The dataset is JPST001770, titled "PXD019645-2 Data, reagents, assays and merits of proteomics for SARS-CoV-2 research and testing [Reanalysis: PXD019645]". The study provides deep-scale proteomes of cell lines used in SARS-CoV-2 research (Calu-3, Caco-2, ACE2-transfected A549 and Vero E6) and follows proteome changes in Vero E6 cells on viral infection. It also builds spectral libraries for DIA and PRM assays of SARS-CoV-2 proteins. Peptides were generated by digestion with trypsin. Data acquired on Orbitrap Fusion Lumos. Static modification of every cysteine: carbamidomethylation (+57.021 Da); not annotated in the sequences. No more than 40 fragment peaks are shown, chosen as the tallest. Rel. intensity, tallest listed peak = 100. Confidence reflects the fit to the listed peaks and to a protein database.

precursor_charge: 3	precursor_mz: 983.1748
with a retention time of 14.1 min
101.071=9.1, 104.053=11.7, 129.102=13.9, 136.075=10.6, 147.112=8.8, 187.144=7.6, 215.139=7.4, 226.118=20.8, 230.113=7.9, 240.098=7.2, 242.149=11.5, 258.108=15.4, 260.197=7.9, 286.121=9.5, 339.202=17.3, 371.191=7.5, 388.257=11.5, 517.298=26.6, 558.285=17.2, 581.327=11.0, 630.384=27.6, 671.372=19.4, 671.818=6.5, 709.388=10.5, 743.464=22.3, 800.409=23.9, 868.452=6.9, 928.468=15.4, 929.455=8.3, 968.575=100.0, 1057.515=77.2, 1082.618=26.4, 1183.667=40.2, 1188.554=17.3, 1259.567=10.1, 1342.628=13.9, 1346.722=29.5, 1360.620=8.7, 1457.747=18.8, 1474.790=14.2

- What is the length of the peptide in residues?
  25 amino acid residues.

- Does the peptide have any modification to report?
  No, none.

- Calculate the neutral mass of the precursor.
  The value is 2946.503 Da, the product of (m/z − 1.00728) and 3.

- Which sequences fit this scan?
  KTQAEIEQEMATLQYTNPQLLEQLK, 99%

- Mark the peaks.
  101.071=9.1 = immonium Q, 104.053=11.7 = immonium M, 129.102=13.9 = y1-H2O, 136.075=10.6 = immonium Y, 147.112=8.8 = y1, 187.144=7.6 = internal TL-CO, 215.139=7.4 = internal TL, 226.118=20.8 = internal PQ, 230.113=7.9 = internal TQ, 240.098=7.2 = internal EQ-H2O, 242.149=11.5 = internal LQ, 258.108=15.4 = internal EQ, 260.197=7.9 = y2, 286.121=9.5 = n/a, 339.202=17.3 = internal PQL, 371.191=7.5 = internal IEQ, 388.257=11.5 = y3, 517.298=26.6 = y4, 558.285=17.2 = b5, 581.327=11.0 = internal PQLLE, 630.384=27.6 = y5, 671.372=19.4 = b6, 671.818=6.5 = b12-H2O++, 709.388=10.5 = internal PQLLEQ, 743.464=22.3 = y6, 800.409=23.9 = b7, 868.452=6.9 = n/a, 928.468=15.4 = b8, 929.455=8.3 = n/a, 968.575=100.0 = y8, 1057.515=77.2 = b9, 1082.618=26.4 = y9, 1183.667=40.2 = y10, 1188.554=17.3 = b10, 1259.567=10.1 = n/a, 1342.628=13.9 = b12-H2O, 1346.722=29.5 = y11, 1360.620=8.7 = n/a, 1457.747=18.8 = y12-NH3, 1474.790=14.2 = y12

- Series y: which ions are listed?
  y1, y2, y3, y4, y5, y6, y8, y9, y10, y11 and y12.

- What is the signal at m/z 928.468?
  m/z 928.468 is assigned as b8, that is, the first 8 residues (KTQAEIEQ), charge 1+.

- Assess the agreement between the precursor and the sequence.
  Against the calculated m/z of 983.1742, the error is +0.6 ppm.

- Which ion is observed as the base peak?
  Peak m/z 968.575 -> y8: the last 8 residues (PQLLEQLK), charge 1+.